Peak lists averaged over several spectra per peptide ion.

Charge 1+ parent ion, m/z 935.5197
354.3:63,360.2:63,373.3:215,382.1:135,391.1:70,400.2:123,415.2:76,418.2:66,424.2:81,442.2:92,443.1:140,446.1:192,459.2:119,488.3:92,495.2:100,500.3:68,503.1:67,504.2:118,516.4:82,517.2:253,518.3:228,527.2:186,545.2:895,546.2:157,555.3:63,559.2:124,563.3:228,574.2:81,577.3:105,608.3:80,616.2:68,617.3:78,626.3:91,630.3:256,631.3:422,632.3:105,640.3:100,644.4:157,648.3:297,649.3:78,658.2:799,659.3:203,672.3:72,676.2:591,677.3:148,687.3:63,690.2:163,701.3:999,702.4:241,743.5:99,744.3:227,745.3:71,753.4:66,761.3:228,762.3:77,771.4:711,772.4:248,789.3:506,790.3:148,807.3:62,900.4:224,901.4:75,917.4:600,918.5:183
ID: YAGVGDIIK
Estimated confidence: firm, 99%
Close rivals: n/a
Modifications: none | Monoisotopic mass: 934.5124 Da | Share of listed intensity explained: 57% | Backbone bonds with an ion: 6 of 8 | Protein: Large ribosomal subunit protein uL14 (rplN, P0ADY3) | Location: 32-40
Annotation:
354.3:63 ?,360.2:63 ?,373.3:215 y3 or b4-H2O,382.1:135 ?,391.1:70 ?,400.2:123 ?,415.2:76 ?,418.2:66 ?,424.2:81 ?,442.2:92 ?,443.1:140 ?,446.1:192 ?,459.2:119 ?,488.3:92 y4,495.2:100 ?,500.3:68 ?,503.1:67 ?,504.2:118 ?,516.4:82 ?,517.2:253 ?,518.3:228 ?,527.2:186 y5-H2O,545.2:895 y5 or b6-H2O,546.2:157 ?,555.3:63 ?,559.2:124 ?,563.3:228 b6,574.2:81 ?,577.3:105 ?,608.3:80 ?,616.2:68 ?,617.3:78 ?,626.3:91 y6-H2O,630.3:256 ?,631.3:422 ?,632.3:105 ?,640.3:100 ?,644.4:157 y6,648.3:297 a7,649.3:78 ?,658.2:799 b7-H2O,659.3:203 b7-H2O M+1,672.3:72 ?,676.2:591 b7,677.3:148 b7 M+1,687.3:63 ?,690.2:163 ?,701.3:999 y7,702.4:241 y7 M+1,743.5:99 ?,744.3:227 ?,745.3:71 ?,753.4:66 ?,761.3:228 a8,762.3:77 ?,771.4:711 b8-H2O,772.4:248 ?,789.3:506 b8,790.3:148 b8 M+1,807.3:62 ?,900.4:224 ?,901.4:75 ?,917.4:600 p-H2O,918.5:183 ?

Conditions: Organism of origin: Escherichia coli. The spectra were recorded with CID fragmentation. Fragment m/z values are accurate only to about 0.5.